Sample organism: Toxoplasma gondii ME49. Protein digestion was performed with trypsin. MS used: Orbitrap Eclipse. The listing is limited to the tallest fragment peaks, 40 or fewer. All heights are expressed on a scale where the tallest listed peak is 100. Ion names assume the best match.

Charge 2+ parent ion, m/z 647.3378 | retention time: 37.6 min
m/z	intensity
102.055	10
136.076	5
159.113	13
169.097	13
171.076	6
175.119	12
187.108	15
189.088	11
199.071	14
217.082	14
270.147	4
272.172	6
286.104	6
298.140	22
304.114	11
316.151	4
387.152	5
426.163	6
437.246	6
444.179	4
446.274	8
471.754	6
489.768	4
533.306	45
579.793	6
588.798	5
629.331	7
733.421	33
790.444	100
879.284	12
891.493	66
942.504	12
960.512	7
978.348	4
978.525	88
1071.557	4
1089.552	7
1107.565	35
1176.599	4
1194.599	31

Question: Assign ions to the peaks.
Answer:
175.119  y1+
446.274  y4+
533.306  y5+
733.421  y7+
790.444  y8+
891.493  y9+
978.525  y10+
489.768  y10++
1107.565  y11+
1194.599  y12+
187.108  b2+
316.151  b3+
437.246  y9-H2O++
960.512  y10-H2O+
1089.552  y11-H2O+
1176.599  y12-H2O+
588.798  y12-H2O++
169.097  b2-H2O+
298.140  b3-H2O+
159.113  a2+
171.076  internal ST-H2O
189.088  internal ST
199.071  internal SE-H2O
217.082  internal SE
286.104  internal SES-H2O
304.114  internal SES
102.055  Imm-E

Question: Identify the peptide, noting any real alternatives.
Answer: VSESTGSLSSAIR [secure, 99%]

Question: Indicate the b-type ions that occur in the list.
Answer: b2 and b3.